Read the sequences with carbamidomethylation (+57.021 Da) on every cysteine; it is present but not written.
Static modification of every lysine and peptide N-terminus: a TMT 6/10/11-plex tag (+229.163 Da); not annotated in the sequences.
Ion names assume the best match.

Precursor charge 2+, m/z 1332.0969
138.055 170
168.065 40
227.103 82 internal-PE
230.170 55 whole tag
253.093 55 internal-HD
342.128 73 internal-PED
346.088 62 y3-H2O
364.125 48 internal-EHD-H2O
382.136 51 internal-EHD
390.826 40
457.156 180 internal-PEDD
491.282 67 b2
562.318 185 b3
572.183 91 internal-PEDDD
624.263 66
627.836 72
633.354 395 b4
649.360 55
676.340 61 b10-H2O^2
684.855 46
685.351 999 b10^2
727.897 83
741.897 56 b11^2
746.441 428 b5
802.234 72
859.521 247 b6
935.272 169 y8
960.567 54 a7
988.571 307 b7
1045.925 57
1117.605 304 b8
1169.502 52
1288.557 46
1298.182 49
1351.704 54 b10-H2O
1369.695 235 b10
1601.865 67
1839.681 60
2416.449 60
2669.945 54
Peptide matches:
1. NFAALLEEHDIFVPEDDDDDD | 0.99
Modified residues: only the fixed ones
Chemical formula: C113[13C]4H168N25[15N]O45
Mass error: +1.2 ppm
Explained intensity: 80%
Cleavages seen: 10 of 20
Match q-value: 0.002
Observed mass: 2662.179 Da

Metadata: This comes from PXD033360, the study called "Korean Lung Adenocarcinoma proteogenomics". The specimen is from Homo sapiens. Conditions of this sample: material: lung tissue; clinical group: never-smoker lung adenocarcinoma without EGFR or ALK alteration; extract: tryptic peptides, high-pH reversed-phase fraction, global proteome; fraction: 4. Protease used: trypsin. Tandem mass spectra were obtained on Q Exactive by means of HCD fragmentation.